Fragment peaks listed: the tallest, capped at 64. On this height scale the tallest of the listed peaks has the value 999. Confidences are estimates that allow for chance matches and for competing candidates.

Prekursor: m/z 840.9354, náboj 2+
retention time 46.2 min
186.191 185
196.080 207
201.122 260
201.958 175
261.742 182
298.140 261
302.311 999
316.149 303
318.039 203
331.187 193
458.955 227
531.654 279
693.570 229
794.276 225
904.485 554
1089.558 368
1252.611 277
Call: VTDIYGQPLDFSIGR
Confidence in the match: 90%
PTMs: none
Error: +2.6 ppm
Intensity explained: 34%
Backbone bonds with an ion: 4 of 14
Order not fixed by the main ion series: V1-T2, I4-Y5, G6-Q7, P8-R15
Fragment ions: 201.122 = b2 | 298.140 = b3-H2O | 316.149 = b3 | 904.485 = y8 | 1089.558 = y10

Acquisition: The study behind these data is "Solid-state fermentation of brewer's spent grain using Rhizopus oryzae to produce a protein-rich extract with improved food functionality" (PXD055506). Species listed for the study: Hordeum vulgare and Rhizopus arrhizus. Sample details: treatment: solid-state fermentation with Rhizopus oryzae; material: brewer's spent grain. Proteolysis: trypsin. The fragmentation method was HCD, and the measurements were made on Q Exactive HF.